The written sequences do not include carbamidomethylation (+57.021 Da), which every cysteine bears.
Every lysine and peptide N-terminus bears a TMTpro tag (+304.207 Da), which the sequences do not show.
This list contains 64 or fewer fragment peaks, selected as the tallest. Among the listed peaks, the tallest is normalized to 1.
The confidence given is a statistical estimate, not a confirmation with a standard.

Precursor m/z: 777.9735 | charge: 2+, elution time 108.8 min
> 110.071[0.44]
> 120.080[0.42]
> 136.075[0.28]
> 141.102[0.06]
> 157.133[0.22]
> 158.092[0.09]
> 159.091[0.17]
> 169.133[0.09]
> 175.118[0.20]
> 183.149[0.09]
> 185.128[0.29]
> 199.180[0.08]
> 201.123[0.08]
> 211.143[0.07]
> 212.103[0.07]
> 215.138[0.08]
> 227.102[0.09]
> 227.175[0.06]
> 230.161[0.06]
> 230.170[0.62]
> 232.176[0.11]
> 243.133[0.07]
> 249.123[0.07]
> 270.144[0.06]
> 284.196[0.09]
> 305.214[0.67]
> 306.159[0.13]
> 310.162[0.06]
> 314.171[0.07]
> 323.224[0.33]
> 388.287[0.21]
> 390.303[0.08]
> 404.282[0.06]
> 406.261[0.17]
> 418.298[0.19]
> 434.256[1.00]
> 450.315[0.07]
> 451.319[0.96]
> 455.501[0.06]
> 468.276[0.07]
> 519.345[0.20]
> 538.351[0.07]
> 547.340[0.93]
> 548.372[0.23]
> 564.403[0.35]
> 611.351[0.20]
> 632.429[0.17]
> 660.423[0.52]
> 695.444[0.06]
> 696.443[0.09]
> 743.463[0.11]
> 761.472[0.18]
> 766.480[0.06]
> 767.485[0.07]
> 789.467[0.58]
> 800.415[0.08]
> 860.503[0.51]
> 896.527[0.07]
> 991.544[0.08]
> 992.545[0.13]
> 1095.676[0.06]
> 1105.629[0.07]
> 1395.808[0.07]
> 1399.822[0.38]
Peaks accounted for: y1 +K at 451.319 | y2 +L at 564.403 | y3 +M at 695.444 | y4 +A at 766.480 | b1 +E at 434.256 | b2 +L at 547.340 | b3 +I at 660.423 | b4 +E at 789.467 | b5 +A at 860.503 | b6 +M at 991.544 | a1 at 406.261 | a2 at 519.345 | a3 at 632.429 | a4 at 761.472 | internal-LI-CO at 199.180 | internal-IE-CO at 215.138 | internal-LI at 227.175 | internal-IE at 243.133 | internal-IEA at 314.171 | tag ion at 305.214
Candidate sequences:
#1 ELIEAMLK - 0.99
Mods: only the fixed ones | Molecular formula: C58[13C]14H125N11[15N]4O19S | Monoisotopic mass: 1553.9348 Da | Error: -1.5 ppm | Matched intensity: 51% | Cleavages seen: 7 of 7 | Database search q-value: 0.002 | Taxon: Mus musculus | Precursor neutral mass: 1553.932 Da | Order not shown by the fragments: none

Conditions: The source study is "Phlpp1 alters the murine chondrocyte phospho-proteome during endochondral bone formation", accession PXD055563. The material is from Mus musculus. Proteins were proteolysed with trypsin. Instrument used: Orbitrap Fusion Lumos.